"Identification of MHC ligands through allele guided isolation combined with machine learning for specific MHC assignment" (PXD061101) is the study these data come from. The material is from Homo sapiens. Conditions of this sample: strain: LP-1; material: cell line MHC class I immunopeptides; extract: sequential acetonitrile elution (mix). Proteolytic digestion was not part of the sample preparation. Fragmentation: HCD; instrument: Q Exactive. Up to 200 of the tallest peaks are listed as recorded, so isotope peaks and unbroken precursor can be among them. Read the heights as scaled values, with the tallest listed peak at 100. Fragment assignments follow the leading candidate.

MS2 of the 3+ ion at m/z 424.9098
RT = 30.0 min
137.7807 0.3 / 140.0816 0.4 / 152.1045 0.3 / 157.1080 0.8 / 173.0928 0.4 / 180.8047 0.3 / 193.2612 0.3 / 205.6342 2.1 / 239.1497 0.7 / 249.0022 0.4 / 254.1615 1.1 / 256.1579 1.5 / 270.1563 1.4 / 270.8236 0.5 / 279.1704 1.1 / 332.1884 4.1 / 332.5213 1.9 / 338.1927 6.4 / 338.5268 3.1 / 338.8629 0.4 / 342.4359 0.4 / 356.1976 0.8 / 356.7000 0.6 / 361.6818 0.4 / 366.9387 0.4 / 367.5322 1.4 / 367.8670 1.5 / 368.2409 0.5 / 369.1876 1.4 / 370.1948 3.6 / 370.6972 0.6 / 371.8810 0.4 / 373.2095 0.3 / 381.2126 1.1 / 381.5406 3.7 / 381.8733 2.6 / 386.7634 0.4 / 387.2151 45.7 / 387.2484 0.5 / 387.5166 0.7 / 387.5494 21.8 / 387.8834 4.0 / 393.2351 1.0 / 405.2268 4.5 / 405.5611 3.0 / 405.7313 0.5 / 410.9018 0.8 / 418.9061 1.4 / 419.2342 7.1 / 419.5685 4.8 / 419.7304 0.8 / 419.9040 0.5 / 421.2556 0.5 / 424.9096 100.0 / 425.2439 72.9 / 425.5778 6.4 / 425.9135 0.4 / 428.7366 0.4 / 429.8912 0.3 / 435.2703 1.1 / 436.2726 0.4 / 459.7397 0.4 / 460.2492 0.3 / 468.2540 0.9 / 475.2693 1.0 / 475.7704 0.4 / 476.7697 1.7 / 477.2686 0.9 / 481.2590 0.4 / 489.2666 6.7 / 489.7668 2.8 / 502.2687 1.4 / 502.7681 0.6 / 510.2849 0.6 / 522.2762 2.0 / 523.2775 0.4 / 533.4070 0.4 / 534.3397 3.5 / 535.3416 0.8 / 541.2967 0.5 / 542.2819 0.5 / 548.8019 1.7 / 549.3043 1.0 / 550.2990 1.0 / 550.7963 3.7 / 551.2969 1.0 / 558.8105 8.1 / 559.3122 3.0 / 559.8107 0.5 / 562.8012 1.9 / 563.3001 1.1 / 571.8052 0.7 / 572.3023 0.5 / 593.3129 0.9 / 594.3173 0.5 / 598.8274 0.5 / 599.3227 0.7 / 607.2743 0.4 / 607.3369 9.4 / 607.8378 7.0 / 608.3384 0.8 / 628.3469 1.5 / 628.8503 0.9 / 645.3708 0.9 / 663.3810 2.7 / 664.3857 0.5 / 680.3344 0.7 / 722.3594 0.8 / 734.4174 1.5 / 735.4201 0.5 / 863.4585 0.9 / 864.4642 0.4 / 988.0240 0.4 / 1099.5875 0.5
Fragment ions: 279.1704 (y2) | 435.2703 (y3) | 534.3397 (y4) | 663.3810 (y5) | 734.4174 (y6) | 863.4585 (y7) | 510.2849 (y8 2+) | 558.8105 (y9 2+) | 254.1615 (b2) | 205.6342 (b3 2+) | 270.1563 (b4 2+) | 370.1948 (b6 2+) | 419.7304 (b7 2+) | 645.3708 (y5-H2O) | 1099.5875 (y9-NH3) | 550.2990 (y9-NH3 2+) | 393.2351 (b3-NH3) | 522.2762 (b4-NH3) | 593.3129 (b5-NH3) | 722.3594 (b6-NH3) | 361.6818 (b6-NH3 2+) | 489.2666 (b8-NH3 2+) | 562.8012 (b9-NH3 2+) | 418.9061 (p-H2O 3+) | 419.2342 (p-NH3 3+) | 424.9096 (p 3+) | 370.6972 (b6 2+ isotope) | 419.5685 (p-NH3 3+ isotope) | 419.9040 (p-NH3 3+ 2nd isotope) | 425.2439 (p 3+ isotope) | 425.5778 (p 3+ 2nd isotope) | 425.9135 (p 3+ 3rd isotope) | 436.2726 (y3 isotope) | 489.7668 (b8-NH3 2+ isotope) | 523.2775 (b4-NH3 isotope) | 535.3416 (y4 isotope) | 559.3122 (y9 2+ isotope) | 559.8107 (y9 2+ 2nd isotope) | 563.3001 (b9-NH3 2+ isotope) | 594.3173 (b5-NH3 isotope) | 664.3857 (y5 isotope) | 735.4201 (y6 isotope) | 864.4642 (y7 isotope)
Top hit: RPREAEVRFL (prob. 99%)
Modifications: none
Molecular formula: C56H93N19O15
Calculated mass: 1271.7099 Da
Error: -1.8 ppm
Bond coverage: 8 of 9
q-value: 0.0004
Protein match: Protein OS-9 (OS9, Q13438)
Taxon: Homo sapiens
Neutral mass: 1271.708 Da
Order not fixed by the main ion series: F9-L10